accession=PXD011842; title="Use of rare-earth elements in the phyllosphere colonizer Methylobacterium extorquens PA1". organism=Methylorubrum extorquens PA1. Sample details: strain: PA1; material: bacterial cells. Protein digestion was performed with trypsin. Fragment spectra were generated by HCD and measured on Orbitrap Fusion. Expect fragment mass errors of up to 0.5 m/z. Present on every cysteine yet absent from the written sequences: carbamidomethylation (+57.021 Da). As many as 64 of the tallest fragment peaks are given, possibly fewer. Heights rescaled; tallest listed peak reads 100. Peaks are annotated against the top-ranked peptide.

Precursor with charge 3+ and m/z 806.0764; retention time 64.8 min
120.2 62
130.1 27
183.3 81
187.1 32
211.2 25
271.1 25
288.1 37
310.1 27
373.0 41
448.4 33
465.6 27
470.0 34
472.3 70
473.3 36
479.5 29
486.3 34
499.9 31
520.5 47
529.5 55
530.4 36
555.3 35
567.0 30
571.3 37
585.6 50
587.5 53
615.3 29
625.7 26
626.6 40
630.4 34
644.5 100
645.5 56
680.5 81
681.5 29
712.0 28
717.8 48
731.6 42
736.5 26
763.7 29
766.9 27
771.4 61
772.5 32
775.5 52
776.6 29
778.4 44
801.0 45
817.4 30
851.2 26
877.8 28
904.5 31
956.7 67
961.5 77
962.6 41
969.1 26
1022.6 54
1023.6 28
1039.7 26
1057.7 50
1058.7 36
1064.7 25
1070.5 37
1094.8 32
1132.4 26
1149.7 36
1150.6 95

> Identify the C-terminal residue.
Arginine, i.e. R.

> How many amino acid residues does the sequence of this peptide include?
23 residues in total.

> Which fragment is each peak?
288.1 -> y_2 | 472.3 -> y_4 | 587.5 -> y_5 | 644.5 -> y_6 | 775.5 -> y_7 | 904.5 -> y_8 | 961.5 -> y_9 | 1149.7 -> y_11 | 680.5 -> y_13^2+ | 1022.6 -> y_20^2+ | 486.3 -> b_4 | 585.6 -> b_5 | 771.4 -> b_7 | 956.7 -> b_9 | 1057.7 -> b_10 | 529.5 -> b_10^2+ | 1039.7 -> b_10-H2O | 625.7 -> b_12-H2O^2+ | 645.5 -> y_6 isotope | 772.5 -> b_7 isotope | 776.6 -> y_7 isotope | 962.6 -> y_9 isotope | 1058.7 -> b_10 isotope

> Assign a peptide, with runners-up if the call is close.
{"TRDIVGEGQTPISTGEMGDAILR": "very strong, 99%"}

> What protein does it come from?
3-isopropylmalate dehydrogenase (leuB, A0AAX3WA53), residues 340 to 362.

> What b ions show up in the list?
b4, b5, b7, b9 and b10.